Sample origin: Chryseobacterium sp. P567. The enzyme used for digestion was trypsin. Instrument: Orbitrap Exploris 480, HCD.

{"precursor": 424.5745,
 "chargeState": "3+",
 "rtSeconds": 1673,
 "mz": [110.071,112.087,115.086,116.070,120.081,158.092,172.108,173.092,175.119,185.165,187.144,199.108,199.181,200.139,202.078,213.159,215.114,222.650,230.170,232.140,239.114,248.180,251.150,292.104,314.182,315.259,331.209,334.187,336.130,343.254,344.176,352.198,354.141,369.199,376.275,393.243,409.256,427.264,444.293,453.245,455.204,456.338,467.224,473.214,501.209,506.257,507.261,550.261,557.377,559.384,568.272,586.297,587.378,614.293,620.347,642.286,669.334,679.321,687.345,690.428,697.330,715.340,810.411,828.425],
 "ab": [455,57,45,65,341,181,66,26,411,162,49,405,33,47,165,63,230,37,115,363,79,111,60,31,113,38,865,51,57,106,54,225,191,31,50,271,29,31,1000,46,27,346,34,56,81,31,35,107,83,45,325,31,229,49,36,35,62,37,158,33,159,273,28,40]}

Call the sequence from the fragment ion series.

With a charge of 3+, the precursor at m/z 424.5745 amounts to 1270.702 Da as a neutral molecule.

From the C-terminus, the y series, with water plus one proton (19.018) as its origin:
y1 175.119: +156.101 = R
y2 232.140: +57.021 = G
y3 331.209: +99.069 = V
y4 444.293: +113.084 = L/I
y5 557.377: +113.084 = L/I
From the last y ion to the intact peptide (MH+): 714.33 = a gap, not read here

Here is the b series, read from the N-terminus and starting from a proton (1.007):
b(n) 352.198: +351.191 = a gap, not read here
b(n) 453.245: +101.047 = T
b(n) 568.272: +115.027 = D
b(n) 715.340: +147.068 = F
b(n) 828.425: +113.085 = L/I

So far the sequence reads <351.191>TDFLLVGR, with masses in place of the unread parts. L is written for L/I.

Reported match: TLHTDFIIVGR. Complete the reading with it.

351.191: TLH, 351.191 by calculation
Peptide mass: 1270.703 Da (calculated).

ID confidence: 0.99
Explained peaks: 444.293 is y4; 331.209 is y3; 110.071 is H immonium; 175.119 is y1; 232.140 is y2; 120.081 is F immonium; 568.272 is b5; 715.340 is b6; 215.114 is y2-NH3; 352.198 is b3; 354.141 is int(HTD); 158.092 is y1-NH3; 185.165 is int(IV-CO); 697.330 is b6-H2O; 687.345 is a6; 314.182 is y3-NH3; 550.261 is b5-H2O; 557.377 is y5; 501.209 is int(HTDF); 239.114 is int(HT); 213.159 is int(IV); 251.150 is int(LH); 336.130 is int(HTD-H2O); 112.087 is R-NH3 immonium; 334.187 is b3-H2O; 187.144 is a2; 453.245 is b4; 828.425 is b7; 222.650 is y4²⁺; 467.224 is int(LHTD); 427.264 is y4-NH3; 810.411 is b7-H2O